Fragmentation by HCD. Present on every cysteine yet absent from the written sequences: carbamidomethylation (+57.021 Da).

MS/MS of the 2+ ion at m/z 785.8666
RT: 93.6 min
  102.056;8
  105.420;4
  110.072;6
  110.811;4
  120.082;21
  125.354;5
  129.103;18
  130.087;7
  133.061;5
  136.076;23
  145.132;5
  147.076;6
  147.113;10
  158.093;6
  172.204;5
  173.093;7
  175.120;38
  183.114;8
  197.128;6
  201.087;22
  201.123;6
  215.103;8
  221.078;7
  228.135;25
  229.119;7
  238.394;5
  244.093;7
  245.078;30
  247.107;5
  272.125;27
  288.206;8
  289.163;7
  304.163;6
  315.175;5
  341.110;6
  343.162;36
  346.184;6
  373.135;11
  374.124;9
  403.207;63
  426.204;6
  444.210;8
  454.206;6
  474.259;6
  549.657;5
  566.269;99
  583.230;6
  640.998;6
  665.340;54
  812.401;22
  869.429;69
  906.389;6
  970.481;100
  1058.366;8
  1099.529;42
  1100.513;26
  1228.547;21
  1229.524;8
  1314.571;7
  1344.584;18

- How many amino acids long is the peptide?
  The peptide is 15 residues long.

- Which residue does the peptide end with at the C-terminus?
  Arginine, symbol R.

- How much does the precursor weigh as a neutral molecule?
  Result 1569.719 Da; calc: (m/z − 1.00728) × 2.

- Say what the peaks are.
    175.120 y1 +R
  289.163 y2 +N
  346.184 y3 +G
  403.207 y4 +G
  566.269 y5 +Y
  665.340 y6 +V
  812.401 y7 +F
  869.429 y8 +G
  970.481 y9 +T
  1099.529 y10 +E
  228.135 b3 +AGV
  343.162 b4 +D
  906.389 b9
  158.093 y1-NH3
  215.103 int. VD
  245.078 int. DE
  272.125 int. GVD
  374.124 int. DEE
  102.056 E immonium
  120.082 F immonium
  136.076 Y immonium

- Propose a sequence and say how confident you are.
  AGVDEETGFVYGGNR
Match confidence: confident
Competing matches: nothing close

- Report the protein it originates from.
  Glycogen debranching enzyme (AGL, P35573), residues 1239 to 1253.

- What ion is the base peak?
  m/z 970.481 is assigned as y9, that is, the last 9 residues (TGFVYGGNR), charge 1+.

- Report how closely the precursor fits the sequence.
  theoretical_mz=785.8603; error=+8.1 ppm.